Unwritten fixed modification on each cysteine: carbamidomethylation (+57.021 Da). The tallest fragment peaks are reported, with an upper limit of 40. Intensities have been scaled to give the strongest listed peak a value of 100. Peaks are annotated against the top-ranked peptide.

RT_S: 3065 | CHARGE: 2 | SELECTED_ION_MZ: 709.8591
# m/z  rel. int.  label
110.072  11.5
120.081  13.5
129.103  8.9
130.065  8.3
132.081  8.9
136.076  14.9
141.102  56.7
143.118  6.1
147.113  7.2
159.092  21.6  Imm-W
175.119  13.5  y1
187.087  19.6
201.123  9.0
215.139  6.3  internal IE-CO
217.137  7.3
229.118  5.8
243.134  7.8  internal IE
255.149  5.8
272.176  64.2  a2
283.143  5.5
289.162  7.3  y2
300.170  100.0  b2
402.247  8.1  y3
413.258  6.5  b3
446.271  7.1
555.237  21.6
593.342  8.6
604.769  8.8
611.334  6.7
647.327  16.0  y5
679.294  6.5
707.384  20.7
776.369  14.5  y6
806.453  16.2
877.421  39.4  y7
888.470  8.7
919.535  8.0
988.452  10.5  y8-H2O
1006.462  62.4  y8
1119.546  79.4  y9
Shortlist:
* LWIETENMINR, probability 99%
Formula: C62H99N17O19S
Cleavages seen: 8 of 10
From protein: Retinol dehydrogenase 11 (PSYICH_LOCUS6793, A0A9P0GA97)
Protein positions: 306-316
Organism: Psylliodes chrysocephalus
Precursor neutral mass: 1417.704 Da
Order not fixed by the main ion series: L1-W2, N7-M8

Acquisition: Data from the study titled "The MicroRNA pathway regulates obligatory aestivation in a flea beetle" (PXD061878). The specimen is from Psylliodes chrysocephalus. Proteins were proteolysed with trypsin. The mass spectrometer used was Q Exactive, with HCD as the fragmentation method.